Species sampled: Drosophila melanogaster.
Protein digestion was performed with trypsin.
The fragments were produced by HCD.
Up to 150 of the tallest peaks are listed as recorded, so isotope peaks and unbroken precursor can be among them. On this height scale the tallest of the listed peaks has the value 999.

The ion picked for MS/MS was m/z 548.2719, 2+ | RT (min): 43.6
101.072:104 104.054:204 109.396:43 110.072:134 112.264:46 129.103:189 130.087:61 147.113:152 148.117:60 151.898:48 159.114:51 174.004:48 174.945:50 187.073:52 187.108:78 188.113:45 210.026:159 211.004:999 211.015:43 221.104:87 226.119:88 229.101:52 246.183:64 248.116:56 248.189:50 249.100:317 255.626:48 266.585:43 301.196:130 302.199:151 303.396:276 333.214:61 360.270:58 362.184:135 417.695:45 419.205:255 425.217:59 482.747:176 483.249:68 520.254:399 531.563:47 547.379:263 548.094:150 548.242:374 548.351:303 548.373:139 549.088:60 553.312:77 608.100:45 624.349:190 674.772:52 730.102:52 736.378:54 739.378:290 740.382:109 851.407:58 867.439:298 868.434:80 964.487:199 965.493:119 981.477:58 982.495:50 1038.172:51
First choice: MPQDASYRK - very likely, 90%
Mass error: +10.4 ppm
Share of listed intensity explained: 28%
Backbone bonds with an ion: 6 of 8
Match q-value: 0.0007
Source protein: NADH dehydrogenase (Ubiquinone) 13 kDa B subunit (ND-13B, Q9VTB4)
Residues: 38-46
Species: Drosophila melanogaster
Measured neutral mass: 1094.529 Da
Fragment ions:
y7	867.439
y6	739.378
imm M	104.054
y8	964.487
y5	624.349
y1-H2O	129.103
y8++	482.747
y1	147.113
y8 isotope	965.493
y6 isotope	740.382
imm Q	101.072
y4	553.312
y8++ isotope	483.249
y1-NH3	130.087
y7-H2O++	425.217
b2	229.101